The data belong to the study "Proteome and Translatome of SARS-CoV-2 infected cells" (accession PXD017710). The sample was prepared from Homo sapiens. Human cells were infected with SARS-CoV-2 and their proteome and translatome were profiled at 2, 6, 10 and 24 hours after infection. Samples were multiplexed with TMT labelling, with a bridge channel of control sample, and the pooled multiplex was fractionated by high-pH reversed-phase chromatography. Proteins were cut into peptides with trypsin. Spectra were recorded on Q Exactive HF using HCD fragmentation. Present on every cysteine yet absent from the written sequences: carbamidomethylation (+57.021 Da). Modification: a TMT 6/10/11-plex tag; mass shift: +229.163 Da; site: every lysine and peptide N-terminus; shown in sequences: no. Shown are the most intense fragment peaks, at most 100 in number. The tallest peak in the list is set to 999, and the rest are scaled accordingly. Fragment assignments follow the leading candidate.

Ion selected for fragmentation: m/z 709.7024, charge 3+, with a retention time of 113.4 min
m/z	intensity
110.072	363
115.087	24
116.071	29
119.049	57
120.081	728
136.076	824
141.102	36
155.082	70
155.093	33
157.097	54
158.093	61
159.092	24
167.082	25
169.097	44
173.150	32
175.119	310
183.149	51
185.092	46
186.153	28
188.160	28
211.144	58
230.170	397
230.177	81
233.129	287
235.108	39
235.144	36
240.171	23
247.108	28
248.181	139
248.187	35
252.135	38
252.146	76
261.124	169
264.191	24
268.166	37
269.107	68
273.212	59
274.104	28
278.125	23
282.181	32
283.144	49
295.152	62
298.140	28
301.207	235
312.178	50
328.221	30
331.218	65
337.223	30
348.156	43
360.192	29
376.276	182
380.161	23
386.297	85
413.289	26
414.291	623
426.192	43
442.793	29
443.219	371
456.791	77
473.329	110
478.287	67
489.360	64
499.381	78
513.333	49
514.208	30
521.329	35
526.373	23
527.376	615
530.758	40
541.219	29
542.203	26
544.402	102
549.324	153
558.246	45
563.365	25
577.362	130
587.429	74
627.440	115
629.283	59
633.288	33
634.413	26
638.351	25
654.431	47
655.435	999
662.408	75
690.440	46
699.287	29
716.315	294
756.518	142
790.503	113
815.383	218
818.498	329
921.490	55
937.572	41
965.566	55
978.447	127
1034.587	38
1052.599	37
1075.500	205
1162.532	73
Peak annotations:
175.119: y1
312.178: y2
443.219: y3
558.246: y4
629.283: y5
716.315: y6
815.383: y7
978.447: y8
1075.500: y9
1162.532: y10
301.207: b1
414.291: b2
527.376: b3
655.435: b4
818.498: b5
965.566: b6
1052.599: b7
158.093: y1-NH3
295.152: y2-NH3
426.192: y3-NH3
541.219: y4-NH3
699.287: y6-NH3
1034.587: b7-H2O
273.212: a1
386.297: a2
499.381: a3
627.440: a4
790.503: a5
937.572: a6
157.097: internal SP-CO
167.082: internal SP-H2O
185.092: internal SP
233.129: internal PY-CO
235.108: internal FS
261.124: internal PY
269.107: internal MH
274.104: internal SAD
348.156: internal SPY
360.192: internal PYV
633.288: internal PYVSAD
110.072: Imm-H
120.081: Imm-F
136.076: Imm-Y
230.170: tag ion
Proposed peptides:
1. ALIQYFSPYVSADMHR | 99%
Chemical formula: C95[13C]4H148N23[15N]O26S
Explained intensity: 74%
Source protein: COP9 signalosome complex subunit 1 (GPS1, Q13098)
Residues: 373-388
Species: Homo sapiens
Order not shown by the fragments: none